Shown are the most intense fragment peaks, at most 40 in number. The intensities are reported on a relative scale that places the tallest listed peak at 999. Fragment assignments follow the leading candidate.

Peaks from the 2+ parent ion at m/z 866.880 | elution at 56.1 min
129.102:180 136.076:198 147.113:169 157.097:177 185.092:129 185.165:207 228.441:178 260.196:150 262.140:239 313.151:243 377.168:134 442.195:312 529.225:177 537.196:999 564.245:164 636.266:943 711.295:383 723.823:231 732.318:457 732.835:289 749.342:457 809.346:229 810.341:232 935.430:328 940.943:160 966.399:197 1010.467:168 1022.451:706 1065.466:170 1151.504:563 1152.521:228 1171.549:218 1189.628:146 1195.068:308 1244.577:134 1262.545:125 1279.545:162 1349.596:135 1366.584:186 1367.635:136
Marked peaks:
147.113  y1 +K
262.140  y2 +D
377.168  y3 +D
537.196  y4 +C(+57.02)
636.266  y5 +V
749.342  y6 +I
935.430  y7 +W
1022.451  y8 +S
1151.504  y9 +E
1279.545  y10 +Q
1366.584  y11 +S
732.318  y12 2+ +P
711.295  b7
129.102  y1-H2O
1262.545  y10-NH3
723.823  y12-NH3 2+
564.245  b6-H2O
966.399  b9-H2O
157.097  internal SP-CO
185.092  internal SP
313.151  internal PSQ
442.195  internal PSQE
529.225  internal PSQES
Possible sequences:
- (-17.03)-QASPSQESWIVC(+57.02)DDK, 99%
PTMs: cyclisation to pyroglutamate on the N-terminus and carbamidomethylation on C12
Molecular formula: C73H109N19O28S
Backbone bonds with an ion: 12 of 14
Protein's organism: Rattus norvegicus
Measured neutral mass: 1731.745 Da

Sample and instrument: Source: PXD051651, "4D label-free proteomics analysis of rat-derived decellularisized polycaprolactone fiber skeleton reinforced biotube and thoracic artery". Biological source: Rattus norvegicus. The study profiles the proteins in two decellularized rat-derived scaffolds to judge their capacity to induce vascular regeneration as vascular grafts. It compares a decellularized polycaprolactone fiber skeleton reinforced biotube with decellularized thoracic artery using label-free proteomics. Sample details: material: decellularized polycaprolactone fiber reinforced biotube. The proteins were cleaved with trypsin. MS/MS on Orbitrap Fusion, fragmentation by HCD.